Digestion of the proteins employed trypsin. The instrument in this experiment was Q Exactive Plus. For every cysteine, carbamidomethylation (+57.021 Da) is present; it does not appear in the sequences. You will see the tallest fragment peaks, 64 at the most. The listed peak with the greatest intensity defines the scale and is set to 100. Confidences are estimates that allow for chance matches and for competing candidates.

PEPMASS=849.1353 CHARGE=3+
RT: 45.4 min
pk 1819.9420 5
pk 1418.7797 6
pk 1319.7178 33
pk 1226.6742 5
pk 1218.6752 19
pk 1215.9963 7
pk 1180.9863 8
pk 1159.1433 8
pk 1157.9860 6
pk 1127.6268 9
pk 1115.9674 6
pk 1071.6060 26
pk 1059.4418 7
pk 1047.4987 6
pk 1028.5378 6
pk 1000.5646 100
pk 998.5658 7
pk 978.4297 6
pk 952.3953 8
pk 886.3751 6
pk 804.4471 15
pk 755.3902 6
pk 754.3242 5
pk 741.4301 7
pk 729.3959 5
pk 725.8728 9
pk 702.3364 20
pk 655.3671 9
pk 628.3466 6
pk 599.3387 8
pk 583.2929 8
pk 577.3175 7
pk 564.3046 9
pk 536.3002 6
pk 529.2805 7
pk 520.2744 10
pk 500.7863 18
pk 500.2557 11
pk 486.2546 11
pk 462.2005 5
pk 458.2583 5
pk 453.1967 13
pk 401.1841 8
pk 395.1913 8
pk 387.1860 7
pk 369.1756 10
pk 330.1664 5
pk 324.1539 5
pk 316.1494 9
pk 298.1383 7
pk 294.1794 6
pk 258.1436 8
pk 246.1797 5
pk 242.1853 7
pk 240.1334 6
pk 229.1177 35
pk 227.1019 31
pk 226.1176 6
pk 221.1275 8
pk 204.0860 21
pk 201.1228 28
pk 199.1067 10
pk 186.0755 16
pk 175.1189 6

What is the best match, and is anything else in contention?
VETGVLKPGM[+15.9949]VVTFAPVNLTTEVK
Confidence: fairly confident
Not ruled out: VETGVLKP[+15.9949]GMVVTFAPVNLTTEVK (doubtful)
Localization is not certain.

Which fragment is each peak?
201.1228 -> a(2), 229.1177 -> b(2), 240.1334 -> internal TGV-H2O, 242.1853 -> internal LK, 246.1797 -> y(2), 258.1436 -> internal TGV, 330.1664 -> b(3), 369.1756 -> b(4)-H2O, 387.1860 -> b(4), 401.1841 -> internal PGM[+15.9949]V, 458.2583 -> y(4)-H2O, 486.2546 -> b(5), 500.2557 -> internal PGM[+15.9949]VV, 500.7863 -> y(9) 2+, 536.3002 -> y(10) 2+, 564.3046 -> b(11) 2+, 577.3175 -> y(5), 599.3387 -> b(6), 655.3671 -> b(13)-H2O 2+, 729.3959 -> b(14)-NH3 2+, 804.4471 -> y(7), 1000.5646 -> y(9), 1028.5378 -> b(10), 1071.6060 -> y(10), 1127.6268 -> b(11), 1159.1433 -> y(22) 2+, 1218.6752 -> y(11), 1226.6742 -> b(12), 1319.7178 -> y(12), 1418.7797 -> y(13)

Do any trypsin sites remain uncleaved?
Zero missed sites.

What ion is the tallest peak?
Identity of m/z 1000.5646: y(9) - the last 9 residues (PVNLTTEVK), charge 1+.